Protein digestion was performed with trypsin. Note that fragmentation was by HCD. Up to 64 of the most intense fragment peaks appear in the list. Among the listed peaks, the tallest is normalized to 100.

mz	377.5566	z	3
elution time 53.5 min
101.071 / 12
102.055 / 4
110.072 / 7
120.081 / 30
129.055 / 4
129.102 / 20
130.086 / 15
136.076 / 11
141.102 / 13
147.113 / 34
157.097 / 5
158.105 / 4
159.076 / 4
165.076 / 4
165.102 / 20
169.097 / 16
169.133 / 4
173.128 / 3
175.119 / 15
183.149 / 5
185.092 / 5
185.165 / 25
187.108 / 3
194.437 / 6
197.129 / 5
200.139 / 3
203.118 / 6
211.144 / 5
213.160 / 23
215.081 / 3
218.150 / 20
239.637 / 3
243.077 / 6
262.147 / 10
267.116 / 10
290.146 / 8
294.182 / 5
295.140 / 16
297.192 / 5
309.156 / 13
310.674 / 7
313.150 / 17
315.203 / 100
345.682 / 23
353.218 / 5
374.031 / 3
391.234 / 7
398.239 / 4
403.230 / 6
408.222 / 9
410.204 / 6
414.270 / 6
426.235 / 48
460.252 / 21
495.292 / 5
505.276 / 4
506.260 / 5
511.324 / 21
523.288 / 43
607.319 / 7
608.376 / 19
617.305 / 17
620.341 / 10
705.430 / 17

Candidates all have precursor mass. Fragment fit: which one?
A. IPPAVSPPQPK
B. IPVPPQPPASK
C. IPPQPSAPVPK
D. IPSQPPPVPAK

D. b and y ion matches: 2 for A, 2 for B, 4 for C and 13 for D.

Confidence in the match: confident, 99%
Identified fragments: y1 147.113; y2 218.150; y3 315.203; y3++ 158.105; y4 414.270; y5 511.324; y6 608.376; y7 705.430; y7++ 353.218; b2 211.144; b4 426.235; b5 523.288; b6 620.341; y1-H2O 129.102; y1-NH3 130.086; y2-H2O 200.139; y3-H2O 297.192; b4-H2O 408.222; b5-H2O 505.276; b5-NH3 506.260; a2 183.149; a4 398.239; a5 495.292; internal PA-CO 141.102; internal PS-CO 157.097; internal PA 169.097; internal PV-CO 169.133; internal PS 185.092; internal PV 197.129; internal PPV 294.182; internal PSQ-H2O 295.140; internal PSQ 313.150; internal PPPV 391.234; internal PSQP 410.204; imm Q 101.071